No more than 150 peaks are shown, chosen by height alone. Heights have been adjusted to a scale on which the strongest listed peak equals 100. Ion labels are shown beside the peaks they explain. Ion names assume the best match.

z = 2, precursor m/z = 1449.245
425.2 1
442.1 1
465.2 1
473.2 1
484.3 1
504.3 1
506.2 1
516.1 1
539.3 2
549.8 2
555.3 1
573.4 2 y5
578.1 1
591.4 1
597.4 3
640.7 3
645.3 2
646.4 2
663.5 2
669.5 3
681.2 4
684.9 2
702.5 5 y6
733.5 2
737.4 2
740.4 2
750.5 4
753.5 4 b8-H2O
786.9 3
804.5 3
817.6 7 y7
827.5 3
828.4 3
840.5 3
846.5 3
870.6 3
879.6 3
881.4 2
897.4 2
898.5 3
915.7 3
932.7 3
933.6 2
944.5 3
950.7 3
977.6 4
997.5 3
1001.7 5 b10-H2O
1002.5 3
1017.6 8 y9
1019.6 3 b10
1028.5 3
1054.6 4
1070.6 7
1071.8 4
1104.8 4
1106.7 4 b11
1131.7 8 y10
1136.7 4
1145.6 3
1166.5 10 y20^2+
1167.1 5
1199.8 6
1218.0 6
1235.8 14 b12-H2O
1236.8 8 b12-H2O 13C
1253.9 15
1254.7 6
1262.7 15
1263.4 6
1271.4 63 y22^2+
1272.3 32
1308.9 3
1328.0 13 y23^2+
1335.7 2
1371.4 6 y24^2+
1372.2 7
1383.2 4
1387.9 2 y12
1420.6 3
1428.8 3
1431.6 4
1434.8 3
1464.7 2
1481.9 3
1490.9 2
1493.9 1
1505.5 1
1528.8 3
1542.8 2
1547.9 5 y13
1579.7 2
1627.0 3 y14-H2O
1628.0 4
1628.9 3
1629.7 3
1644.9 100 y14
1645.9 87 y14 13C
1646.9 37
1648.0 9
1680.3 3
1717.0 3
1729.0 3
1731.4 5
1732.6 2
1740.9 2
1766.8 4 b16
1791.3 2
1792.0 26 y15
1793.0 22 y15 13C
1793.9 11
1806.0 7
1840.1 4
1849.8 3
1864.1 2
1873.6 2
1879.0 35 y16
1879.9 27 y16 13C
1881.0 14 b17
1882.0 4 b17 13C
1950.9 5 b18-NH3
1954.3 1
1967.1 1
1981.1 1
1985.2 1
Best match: GVSLPLGFTFSFPC[Carbamidomethyl]QQNSLDESILLK
Confidence in the match: almost certain, 99%
Mods: carbamidomethylation on C14
Formula: C132H205N31O40S
Matched intensity: 57%
Bond coverage: 14 of 25
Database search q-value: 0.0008
Organism: Homo sapiens
Stretches of unproven order: G1-V2, P5-L6, G7-F10, S18-L19, S22-K26

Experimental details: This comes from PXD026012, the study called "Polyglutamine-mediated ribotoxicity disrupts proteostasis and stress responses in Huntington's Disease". The study covers Homo sapiens and Mus musculus. Polysome or detergent-resistant aggregate proteins precipitated with methanol-chloroform, reduced, alkylated and trypsin digested in urea. Peptides were separated by nanoLC on a C18 EASY-Spray column and analysed by data-dependent MS/MS on a Q Exactive Plus or Orbitrap Elite. Experimental condition: method: CID, ion trap MS/MS peak list (MaxQuant). Digestion enzyme: trypsin. Fragment m/z values are accurate only to about 0.5.